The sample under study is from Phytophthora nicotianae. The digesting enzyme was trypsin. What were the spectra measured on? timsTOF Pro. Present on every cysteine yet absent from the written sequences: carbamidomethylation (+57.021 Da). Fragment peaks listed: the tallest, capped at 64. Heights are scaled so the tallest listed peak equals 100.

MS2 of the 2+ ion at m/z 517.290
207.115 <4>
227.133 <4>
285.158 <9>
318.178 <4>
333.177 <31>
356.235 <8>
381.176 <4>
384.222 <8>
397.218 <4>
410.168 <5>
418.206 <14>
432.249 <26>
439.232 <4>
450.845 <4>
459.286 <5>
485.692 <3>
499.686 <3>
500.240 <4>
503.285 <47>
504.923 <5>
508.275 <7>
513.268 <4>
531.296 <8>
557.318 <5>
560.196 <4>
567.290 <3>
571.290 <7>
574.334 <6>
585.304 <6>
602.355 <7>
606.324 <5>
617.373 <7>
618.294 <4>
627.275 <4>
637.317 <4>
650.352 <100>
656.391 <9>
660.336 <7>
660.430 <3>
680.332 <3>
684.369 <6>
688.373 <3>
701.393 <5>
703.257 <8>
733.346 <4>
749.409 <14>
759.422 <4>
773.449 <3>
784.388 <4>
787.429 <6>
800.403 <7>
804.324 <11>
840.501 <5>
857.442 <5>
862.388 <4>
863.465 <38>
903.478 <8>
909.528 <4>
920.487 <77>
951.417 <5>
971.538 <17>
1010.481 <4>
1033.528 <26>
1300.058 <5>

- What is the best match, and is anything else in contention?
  {"LGNVFAVGKE": "almost certain"}

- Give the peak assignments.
  y3 (333.177); y4 (432.249); y5 (503.285); y6 (650.352); y7 (749.409); y8 (863.465); y9 (920.487); b3 (285.158); b4 (384.222); b5 (531.296); b7 (701.393); b6-NH3 (585.304); b7-NH3 (684.369); parent-H2O(2+) (508.275)

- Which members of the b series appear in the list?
  b3, b4, b5 and b7.